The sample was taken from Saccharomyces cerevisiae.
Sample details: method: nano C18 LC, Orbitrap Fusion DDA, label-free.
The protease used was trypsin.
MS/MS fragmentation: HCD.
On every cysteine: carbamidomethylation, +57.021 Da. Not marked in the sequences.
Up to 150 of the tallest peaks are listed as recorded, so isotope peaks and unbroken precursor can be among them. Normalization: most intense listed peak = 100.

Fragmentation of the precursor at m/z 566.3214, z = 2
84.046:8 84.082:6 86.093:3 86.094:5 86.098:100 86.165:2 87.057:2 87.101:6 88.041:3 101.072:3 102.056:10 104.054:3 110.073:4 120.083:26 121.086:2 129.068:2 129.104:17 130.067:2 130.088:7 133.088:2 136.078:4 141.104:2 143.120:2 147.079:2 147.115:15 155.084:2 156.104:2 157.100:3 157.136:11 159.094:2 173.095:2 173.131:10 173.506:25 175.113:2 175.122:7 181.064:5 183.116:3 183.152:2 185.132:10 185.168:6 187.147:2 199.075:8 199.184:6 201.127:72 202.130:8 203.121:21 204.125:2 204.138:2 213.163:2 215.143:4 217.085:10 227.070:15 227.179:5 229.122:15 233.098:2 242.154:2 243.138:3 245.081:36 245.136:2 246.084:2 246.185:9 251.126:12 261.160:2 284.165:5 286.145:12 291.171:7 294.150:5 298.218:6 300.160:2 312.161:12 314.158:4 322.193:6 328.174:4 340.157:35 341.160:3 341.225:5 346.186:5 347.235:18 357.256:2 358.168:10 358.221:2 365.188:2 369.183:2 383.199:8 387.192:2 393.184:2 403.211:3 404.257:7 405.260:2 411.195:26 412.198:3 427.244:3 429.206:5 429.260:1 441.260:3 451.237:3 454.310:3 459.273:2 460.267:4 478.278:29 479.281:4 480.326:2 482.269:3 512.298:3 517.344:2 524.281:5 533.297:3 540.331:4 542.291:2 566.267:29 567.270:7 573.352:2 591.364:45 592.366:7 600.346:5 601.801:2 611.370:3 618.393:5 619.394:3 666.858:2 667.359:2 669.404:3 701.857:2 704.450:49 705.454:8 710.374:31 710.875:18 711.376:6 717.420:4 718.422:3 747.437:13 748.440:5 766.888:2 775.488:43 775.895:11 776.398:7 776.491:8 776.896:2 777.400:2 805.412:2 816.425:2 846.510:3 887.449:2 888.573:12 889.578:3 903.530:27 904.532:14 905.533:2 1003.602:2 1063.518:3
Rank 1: DIGVETILSGK
Certainty: 0.99
Mods: none
Precursor error: +8.8 ppm
Cleavages seen: 9 of 10
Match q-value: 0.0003
Taxon: Saccharomyces cerevisiae
Termini: one end was not made by the enzyme
Order taken from the database: D1-I2
Ion assignments: 147.115 (y1), 204.138 (y2), 291.171 (y3), 404.257 (y4), 517.344 (y5), 618.393 (y6), 747.437 (y7), 846.510 (y8), 903.530 (y9), 229.122 (b2), 286.145 (b3), 129.104 (y1-H2O), 130.088 (y1-NH3), 88.041 (a1), 201.127 (a2), 387.192 (int. GVET), 84.046 (E-H2O immonium), 84.082 (K-NH3 immonium), 86.098 (L/I immonium), 102.056 (E immonium), 87.101 (L/I immonium M+1), 202.130 (a2 M+1), 405.260 (y4 M+1), 619.394 (y6 M+1), 748.440 (y7 M+1), 904.532 (y9 M+1), 905.533 (y9 M+2)